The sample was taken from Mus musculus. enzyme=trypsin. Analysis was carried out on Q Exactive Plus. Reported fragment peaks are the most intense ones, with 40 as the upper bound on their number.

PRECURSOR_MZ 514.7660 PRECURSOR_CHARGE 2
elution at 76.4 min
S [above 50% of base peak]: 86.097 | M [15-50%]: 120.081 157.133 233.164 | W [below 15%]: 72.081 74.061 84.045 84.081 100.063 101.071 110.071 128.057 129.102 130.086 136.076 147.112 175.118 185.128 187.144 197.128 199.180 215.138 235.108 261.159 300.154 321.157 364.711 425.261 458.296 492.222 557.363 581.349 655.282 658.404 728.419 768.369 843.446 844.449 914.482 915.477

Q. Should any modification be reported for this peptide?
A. Yes, as follows: propionamide on C7.

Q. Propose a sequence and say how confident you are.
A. FLIYGNC[+71.0371]K (90%)

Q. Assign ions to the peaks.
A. 86.097 is imm L/I | 120.081 is imm F | 233.164 is a2 | 129.102 is y1-H2O | 84.081 is imm K-NH3 | 655.282 is y5 | 261.159 is b2 | 492.222 is y4 | 768.369 is y6 | 147.112 is y1 | 136.076 is imm Y | 321.157 is y2 | 130.086 is y1-NH3

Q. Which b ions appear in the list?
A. b2.

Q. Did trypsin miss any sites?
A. Missed cleavages: none.